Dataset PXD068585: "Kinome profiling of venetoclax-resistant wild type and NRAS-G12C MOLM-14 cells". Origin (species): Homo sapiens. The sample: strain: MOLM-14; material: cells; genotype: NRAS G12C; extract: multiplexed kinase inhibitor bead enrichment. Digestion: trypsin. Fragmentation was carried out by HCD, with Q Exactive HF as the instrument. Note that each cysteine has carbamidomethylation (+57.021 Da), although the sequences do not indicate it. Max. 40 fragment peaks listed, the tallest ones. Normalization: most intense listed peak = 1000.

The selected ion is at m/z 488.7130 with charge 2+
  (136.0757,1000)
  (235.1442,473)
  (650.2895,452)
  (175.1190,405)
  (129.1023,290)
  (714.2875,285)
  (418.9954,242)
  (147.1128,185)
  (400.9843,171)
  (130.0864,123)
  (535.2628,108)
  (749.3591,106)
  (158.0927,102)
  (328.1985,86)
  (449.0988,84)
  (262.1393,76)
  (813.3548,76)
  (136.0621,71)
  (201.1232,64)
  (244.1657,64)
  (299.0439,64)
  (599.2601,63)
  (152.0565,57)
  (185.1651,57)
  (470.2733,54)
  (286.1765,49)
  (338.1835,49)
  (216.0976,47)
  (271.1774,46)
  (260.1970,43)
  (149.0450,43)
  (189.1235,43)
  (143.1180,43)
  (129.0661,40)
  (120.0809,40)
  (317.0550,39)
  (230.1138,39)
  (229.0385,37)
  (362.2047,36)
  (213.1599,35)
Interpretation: YVDNM[Oxidation]YR
Estimated confidence: 99%
Modified residues: oxidation on M5; Molecular formula: C42H61N11O14S; Mass error: -0.6 ppm; Bonds covered: 5 of 6; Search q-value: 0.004; Cleavage: one end was not made by the enzyme
Assignments:
  (136.0757,1000) = immonium Y
  (235.1442,473) = a2
  (650.2895,452) = y5-64
  (175.1190,405) = y1
  (129.1023,290) = ?
  (714.2875,285) = y5
  (418.9954,242) = ?
  (147.1128,185) = ?
  (400.9843,171) = ?
  (130.0864,123) = ?
  (535.2628,108) = y4-64
  (749.3591,106) = y6-64
  (158.0927,102) = y1-17
  (328.1985,86) = ?
  (449.0988,84) = ?
  (262.1393,76) = ?
  (813.3548,76) = y6
  (136.0621,71) = ?
  (201.1232,64) = ?
  (244.1657,64) = ?
  (299.0439,64) = ?
  (599.2601,63) = y4
  (152.0565,57) = ?
  (185.1651,57) = ?
  (470.2733,54) = ?
  (286.1765,49) = ?
  (338.1835,49) = y2
  (216.0976,47) = ?
  (271.1774,46) = ?
  (260.1970,43) = ?
  (149.0450,43) = ?
  (189.1235,43) = ?
  (143.1180,43) = ?
  (129.0661,40) = ?
  (120.0809,40) = ?
  (317.0550,39) = ?
  (230.1138,39) = ?
  (229.0385,37) = ?
  (362.2047,36) = ?
  (213.1599,35) = ?